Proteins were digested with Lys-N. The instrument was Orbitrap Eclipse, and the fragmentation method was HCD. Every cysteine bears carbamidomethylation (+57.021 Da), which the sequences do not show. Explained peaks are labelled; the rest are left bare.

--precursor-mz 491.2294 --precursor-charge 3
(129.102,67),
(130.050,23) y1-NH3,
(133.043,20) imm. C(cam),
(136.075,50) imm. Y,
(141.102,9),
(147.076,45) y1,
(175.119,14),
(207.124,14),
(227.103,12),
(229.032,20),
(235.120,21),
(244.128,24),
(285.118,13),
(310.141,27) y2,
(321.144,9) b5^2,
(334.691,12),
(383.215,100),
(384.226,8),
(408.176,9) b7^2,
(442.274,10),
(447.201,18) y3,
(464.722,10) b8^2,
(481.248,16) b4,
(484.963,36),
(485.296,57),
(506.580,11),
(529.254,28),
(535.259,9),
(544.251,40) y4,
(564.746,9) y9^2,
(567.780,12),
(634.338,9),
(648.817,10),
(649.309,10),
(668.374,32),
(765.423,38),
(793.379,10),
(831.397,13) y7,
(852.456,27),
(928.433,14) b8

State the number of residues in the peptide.
It contains 12 residues.

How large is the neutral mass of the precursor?
1470.666 Da, where the mass equals 3 times (m/z − 1.00728).

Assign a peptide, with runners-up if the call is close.
KNTHCSSLPHYQ
Probability correct: 99%

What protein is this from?
Matrin-3 (MATR3, P43243), residues 817 to 828.

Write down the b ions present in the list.
b4, b5, b7 and b8.

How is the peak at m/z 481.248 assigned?
The signal at m/z 481.248 is annotated b4: the first 4 residues (KNTH), charge 1+.

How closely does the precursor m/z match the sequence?
The m/z calculates to 491.2297, so the error is -0.7 ppm.